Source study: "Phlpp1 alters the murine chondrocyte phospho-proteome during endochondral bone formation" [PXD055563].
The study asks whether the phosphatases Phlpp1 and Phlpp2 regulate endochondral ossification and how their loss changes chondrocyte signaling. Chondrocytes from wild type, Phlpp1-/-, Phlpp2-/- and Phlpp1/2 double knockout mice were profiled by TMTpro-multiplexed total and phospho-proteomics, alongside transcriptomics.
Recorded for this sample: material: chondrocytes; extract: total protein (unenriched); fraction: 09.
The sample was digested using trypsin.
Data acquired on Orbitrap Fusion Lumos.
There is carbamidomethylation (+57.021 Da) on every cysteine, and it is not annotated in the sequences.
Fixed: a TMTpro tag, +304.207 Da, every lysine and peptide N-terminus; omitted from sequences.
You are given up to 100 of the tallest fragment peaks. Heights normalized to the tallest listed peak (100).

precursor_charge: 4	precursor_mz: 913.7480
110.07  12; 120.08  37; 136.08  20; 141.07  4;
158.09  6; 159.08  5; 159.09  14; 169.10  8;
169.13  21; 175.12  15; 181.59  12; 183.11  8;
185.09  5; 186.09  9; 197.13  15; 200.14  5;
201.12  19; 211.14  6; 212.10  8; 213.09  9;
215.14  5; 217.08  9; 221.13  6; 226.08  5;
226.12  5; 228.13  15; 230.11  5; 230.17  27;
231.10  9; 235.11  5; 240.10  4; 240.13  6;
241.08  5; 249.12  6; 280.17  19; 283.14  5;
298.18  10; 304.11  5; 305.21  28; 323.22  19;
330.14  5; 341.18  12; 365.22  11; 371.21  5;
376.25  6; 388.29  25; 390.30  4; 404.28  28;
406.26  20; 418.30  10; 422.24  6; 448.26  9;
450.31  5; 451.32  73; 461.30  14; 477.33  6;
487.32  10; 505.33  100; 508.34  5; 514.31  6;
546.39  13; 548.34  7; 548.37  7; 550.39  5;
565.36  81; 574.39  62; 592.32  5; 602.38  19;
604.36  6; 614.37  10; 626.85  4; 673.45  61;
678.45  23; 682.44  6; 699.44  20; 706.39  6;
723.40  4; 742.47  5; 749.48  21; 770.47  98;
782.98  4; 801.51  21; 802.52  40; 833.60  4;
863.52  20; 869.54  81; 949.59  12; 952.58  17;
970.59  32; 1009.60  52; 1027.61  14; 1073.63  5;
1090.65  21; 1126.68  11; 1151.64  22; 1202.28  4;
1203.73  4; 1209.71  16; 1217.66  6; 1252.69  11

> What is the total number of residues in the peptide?
Its length is 30 residues.

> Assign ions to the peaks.
120.08 F immonium, 141.07 int(TG-H2O), 158.09 int(GQ-CO), 159.08 int(TG), 169.10 int(PA), 169.13 int(VP-CO), 183.11 int(VT-H2O), 186.09 int(GQ), 197.13 int(VP), 200.14 int(IN-CO), 201.12 int(VT), 217.08 int(SE), 221.13 int(TF-CO), 228.13 int(IN), 249.12 int(TF), 305.21 whole tag, 330.14 int(SGGQ), 365.22 int(VPPA), 406.26 b1, 451.32 y1, 477.33 a2, 487.32 b2-H2O, 505.33 b2, 548.34 y2-NH3, 565.36 y2, 574.39 a3, 602.38 b3, 678.45 y3, 699.44 b4, 742.47 a5, 749.48 y4, 770.47 b5, 863.52 y5, 869.54 b6, 952.58 b7-H2O, 970.59 b7, 1009.60 b8-H2O, 1027.61 b8, 1073.63 y7-NH3, 1090.65 y7, 1126.68 b9, 1203.73 y8, 1209.71 b10-H2O

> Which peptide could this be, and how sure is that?
TVPPAVTGVTFLSGGQSEEEASINLNAINK
Probability correct: 99%
Other possibilities: none

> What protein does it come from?
Fructose-bisphosphate aldolase A (Aldoa, P05064), residues 260 to 289.

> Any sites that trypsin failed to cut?
Zero.